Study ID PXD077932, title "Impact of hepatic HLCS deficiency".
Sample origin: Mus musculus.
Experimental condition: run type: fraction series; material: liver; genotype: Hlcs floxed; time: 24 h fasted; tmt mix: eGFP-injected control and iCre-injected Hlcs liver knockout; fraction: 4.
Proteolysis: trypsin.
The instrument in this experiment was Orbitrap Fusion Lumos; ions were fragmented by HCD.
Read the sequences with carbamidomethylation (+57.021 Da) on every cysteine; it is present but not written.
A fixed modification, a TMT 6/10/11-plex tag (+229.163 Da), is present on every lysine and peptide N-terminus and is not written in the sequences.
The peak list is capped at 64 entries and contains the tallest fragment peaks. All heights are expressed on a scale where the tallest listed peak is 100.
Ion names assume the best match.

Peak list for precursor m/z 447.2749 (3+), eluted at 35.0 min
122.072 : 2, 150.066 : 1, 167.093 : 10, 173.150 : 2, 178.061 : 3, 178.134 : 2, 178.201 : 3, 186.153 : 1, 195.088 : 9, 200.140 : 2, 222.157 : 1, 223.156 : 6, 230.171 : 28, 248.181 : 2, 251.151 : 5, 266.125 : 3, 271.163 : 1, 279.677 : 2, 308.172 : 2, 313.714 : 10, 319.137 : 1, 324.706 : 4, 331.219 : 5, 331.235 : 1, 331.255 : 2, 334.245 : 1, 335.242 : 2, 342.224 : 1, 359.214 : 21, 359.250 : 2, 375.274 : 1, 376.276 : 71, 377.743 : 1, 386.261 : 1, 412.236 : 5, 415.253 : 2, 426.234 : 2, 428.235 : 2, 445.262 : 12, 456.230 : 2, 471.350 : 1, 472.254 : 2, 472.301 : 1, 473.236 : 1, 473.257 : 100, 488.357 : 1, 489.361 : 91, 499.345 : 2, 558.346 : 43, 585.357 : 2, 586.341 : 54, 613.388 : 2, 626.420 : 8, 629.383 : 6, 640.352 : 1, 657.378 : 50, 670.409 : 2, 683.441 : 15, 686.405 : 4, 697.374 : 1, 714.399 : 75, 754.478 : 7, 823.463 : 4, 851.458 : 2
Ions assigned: y1 +K 376.276, y2 +L 489.361, y3 +H 626.420, y3^2 313.714, y4 +G 683.441, y4^2 342.224, y5 +A 754.478, y5^2 377.743, b1 +E 359.214, b2 +N 473.257, b3 +I 586.341, b4 +A 657.378, b5 +G 714.399, b6 +H 851.458, b6^2 426.234, y1-NH3 359.250, y2-H2O 471.350, b2-NH3 456.230, b4-NH3 640.352, b5-NH3 697.374, a1 331.219, a2 445.262, a3 558.346, a4 629.383, a5 686.405, a6 823.463, parent^2 670.409, internal GH-CO 167.093, internal GH 195.088, internal HL-CO 223.156, internal HL 251.151, internal AGH 266.125, internal GHL 308.172, tag ion 230.171
Peptide candidates:
- ENIAGHLK: 99%
Modified residues: only the fixed ones; Monoisotopic mass: 1338.8025 Da; Cleavages seen: 7 of 7; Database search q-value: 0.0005; Cleavage: one end was not made by the enzyme; Stretches of unproven order: none